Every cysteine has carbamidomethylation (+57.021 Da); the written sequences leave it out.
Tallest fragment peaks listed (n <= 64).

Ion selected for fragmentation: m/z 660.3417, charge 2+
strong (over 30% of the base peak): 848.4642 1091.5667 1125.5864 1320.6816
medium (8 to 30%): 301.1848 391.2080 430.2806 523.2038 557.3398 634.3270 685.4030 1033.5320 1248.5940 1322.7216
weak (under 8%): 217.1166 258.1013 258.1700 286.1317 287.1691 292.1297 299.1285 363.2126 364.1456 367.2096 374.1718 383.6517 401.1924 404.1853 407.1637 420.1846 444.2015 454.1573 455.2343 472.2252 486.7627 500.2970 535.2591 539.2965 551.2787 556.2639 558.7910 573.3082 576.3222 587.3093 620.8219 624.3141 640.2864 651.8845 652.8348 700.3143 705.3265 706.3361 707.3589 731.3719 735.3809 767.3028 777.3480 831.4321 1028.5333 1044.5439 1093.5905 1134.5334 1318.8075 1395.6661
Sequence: DLGWYQQKPGK
Confidence in the match: 99%
Modified residues: none
Monoisotopic mass: 1318.6670 Da
Error: +1.4 ppm
Cleavages seen: 5 of 10
Precursor neutral mass: 1318.669 Da
Residues the ladder does not order: D1-L2, G3-W4, Q7-K8, P9-K11
Fragment matches: 301.18 = y3, 472.23 = b4, 557.34 = y5, 685.40 = y6, 831.43 = y7-NH3, 848.46 = y7, 1091.57 = y9

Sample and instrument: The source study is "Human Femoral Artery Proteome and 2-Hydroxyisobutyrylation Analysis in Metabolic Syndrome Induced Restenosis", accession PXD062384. Sample: Homo sapiens. Digestion protease: trypsin. Instrument = timsTOF Pro. The peak lists were processed by MaxQuant, which moves fragments of known charge to their 1+ m/z.